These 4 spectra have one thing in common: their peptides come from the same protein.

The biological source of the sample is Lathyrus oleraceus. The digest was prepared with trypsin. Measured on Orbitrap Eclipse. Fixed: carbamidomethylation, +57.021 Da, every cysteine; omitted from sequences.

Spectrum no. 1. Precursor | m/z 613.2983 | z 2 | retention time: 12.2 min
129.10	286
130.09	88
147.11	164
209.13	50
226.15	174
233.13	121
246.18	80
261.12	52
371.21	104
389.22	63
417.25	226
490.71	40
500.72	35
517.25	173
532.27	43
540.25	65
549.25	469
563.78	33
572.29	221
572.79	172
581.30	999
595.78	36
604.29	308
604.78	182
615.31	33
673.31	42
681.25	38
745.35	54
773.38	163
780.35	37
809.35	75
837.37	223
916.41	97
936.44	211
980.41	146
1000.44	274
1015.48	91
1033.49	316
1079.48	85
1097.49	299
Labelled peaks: 147.11 [y1 +K], 246.18 [y2 +V], 417.25 [y4 +GN], 532.27 [y5 +D], 780.35 [y7 +TM(+15.99)], 837.37 [y8 +G], 1000.44 [y9 +Y], 500.72 [y9^2+], 1097.49 [y10 +P], 549.25 [y10^2+], 226.15 [b2 +KP], 389.22 [b3 +Y], 809.35 [b7], 980.41 [b9 +GN], 490.71 [b9^2+], 1079.48 [b10 +V], 540.25 [b10^2+], 129.10 [y1-H2O], 130.09 [y1-NH3], 615.31 [y6-CH4SO], 773.38 [y8-CH4SO], 936.44 [y9-CH4SO], 1033.49 [y10-CH4SO], 517.25 [y10-CH4SO^2+], 209.13 [b2-NH3], 371.21 [b3-H2O], 745.35 [b7-CH4SO], 916.41 [b9-CH4SO], 1015.48 [b10-CH4SO], 581.30 [prec-CH4SO^2+], 604.29 [prec-H2O^2+], 604.78 [prec-NH3^2+], 233.13 [PY-CO internal], 261.12 [PY internal], 681.25 [PYGTM(+15.99)D internal]
Putative IDs:
* KPYGTM(+15.99)DGNVK, very strong

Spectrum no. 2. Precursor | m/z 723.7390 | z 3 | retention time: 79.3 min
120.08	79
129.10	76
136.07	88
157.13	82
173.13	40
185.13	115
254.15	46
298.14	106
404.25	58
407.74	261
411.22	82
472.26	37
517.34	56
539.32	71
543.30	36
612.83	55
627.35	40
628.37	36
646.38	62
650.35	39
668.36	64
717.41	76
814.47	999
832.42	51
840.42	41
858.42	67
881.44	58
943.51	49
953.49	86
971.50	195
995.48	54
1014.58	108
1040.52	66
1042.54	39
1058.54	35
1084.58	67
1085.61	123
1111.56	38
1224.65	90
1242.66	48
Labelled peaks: 404.25 [y3 +KEK], 517.34 [y4 +L], 646.38 [y5 +E], 717.41 [y6 +A], 814.47 [y7 +P], 407.74 [y7^2+], 1014.58 [y9 +SI], 1085.61 [y10 +A], 943.51 [y17^2+], 185.13 [b2 +IA], 858.42 [b8], 971.50 [b9 +I], 1084.58 [b10 +L], 1242.66 [b12 +AS], 129.10 [y1-H2O], 628.37 [y5-H2O], 840.42 [b8-H2O], 953.49 [b9-H2O], 1224.65 [b12-H2O], 612.83 [b12-H2O^2+], 157.13 [a2], 298.14 [PAE internal], 411.22 [IPAE internal], 539.32 [PAELK internal], 668.36 [PAELKE internal]
Putative IDs:
* IAVDEKDSILASIPAELKEK, very strong

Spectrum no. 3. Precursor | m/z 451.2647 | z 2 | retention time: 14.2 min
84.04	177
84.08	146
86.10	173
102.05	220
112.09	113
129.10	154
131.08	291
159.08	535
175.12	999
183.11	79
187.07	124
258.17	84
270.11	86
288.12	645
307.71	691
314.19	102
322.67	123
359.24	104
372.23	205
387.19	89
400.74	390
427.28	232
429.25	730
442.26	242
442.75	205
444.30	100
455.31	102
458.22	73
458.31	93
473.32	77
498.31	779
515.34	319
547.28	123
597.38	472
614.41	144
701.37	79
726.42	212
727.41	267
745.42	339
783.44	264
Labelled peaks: 175.12 [y1 +R], 444.30 [y3 +LR], 515.34 [y4 +A], 258.17 [y4^2+], 614.41 [y5 +V], 307.71 [y5^2+], 372.23 [y6^2+ +E], 400.74 [y7^2+ +G], 159.08 [b2 +TG], 288.12 [b3 +E], 387.19 [b4 +V], 458.22 [b5 +A], 727.41 [b7 +LR], 314.19 [y2-NH3], 427.28 [y3-NH3], 498.31 [y4-NH3], 597.38 [y5-NH3], 726.42 [y6-NH3], 783.44 [y7-NH3], 270.11 [b3-H2O], 131.08 [a2], 442.26 [prec-H2O^2+], 442.75 [prec-NH3^2+], 187.07 [GE internal], 84.04 [imm E-H2O], 86.10 [imm L/I], 102.05 [imm E], 112.09 [imm R-NH3]
Putative IDs:
* TGEVALRR, very strong

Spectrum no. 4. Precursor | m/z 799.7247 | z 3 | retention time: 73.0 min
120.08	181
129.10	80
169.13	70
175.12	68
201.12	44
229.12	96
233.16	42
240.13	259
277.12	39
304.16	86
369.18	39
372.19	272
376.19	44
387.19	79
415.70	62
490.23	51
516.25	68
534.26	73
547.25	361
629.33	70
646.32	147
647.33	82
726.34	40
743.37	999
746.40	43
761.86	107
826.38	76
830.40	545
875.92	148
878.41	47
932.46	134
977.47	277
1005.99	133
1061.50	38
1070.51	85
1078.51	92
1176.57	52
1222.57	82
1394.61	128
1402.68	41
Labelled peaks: 175.12 [y1 +R], 304.16 [y2 +E], 490.23 [y4 +GE], 547.25 [y5 +G], 646.32 [y6 +V], 743.37 [y7 +P], 372.19 [y7^2+], 830.40 [y8 +S], 415.70 [y8^2+], 977.47 [y9 +F], 1078.51 [y10 +T], 1222.57 [y12 +GS], 1394.61 [y14 +GD], 761.86 [y15^2+ +K], 826.38 [y16^2+ +E], 875.92 [y17^2+ +V], 932.46 [y18^2+ +I], 1005.99 [y19^2+ +F], 1070.51 [y20^2+ +E], 387.19 [b4], 534.26 [b5 +F], 746.40 [b7 +IV], 726.34 [y7-NH3], 240.13 [b3-H2O], 369.18 [b4-H2O], 516.25 [b5-H2O], 629.33 [b6-H2O], 1402.68 [b14-H2O], 201.12 [TV internal], 229.12 [VE internal], 277.12 [EF internal], 376.19 [VEF internal], 120.08 [imm F]
Putative IDs:
* GTVEFIVEKGDGSTFSPVGGEER, very strong

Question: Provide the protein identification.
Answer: Cytochrome P450 monooxygenase 37 (KIW84_044339, A0A9D5AVA3, Pisum sativum).

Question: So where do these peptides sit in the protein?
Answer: TGEVALRR (104-111), KPYGTMDGNVK (139-149), IAVDEKDSILASIPAELKEK (154-173), GTVEFIVEKGDGSTFSPVGGEER (243-265).

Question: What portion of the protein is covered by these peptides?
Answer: 14%, that is 62 of 436 residues.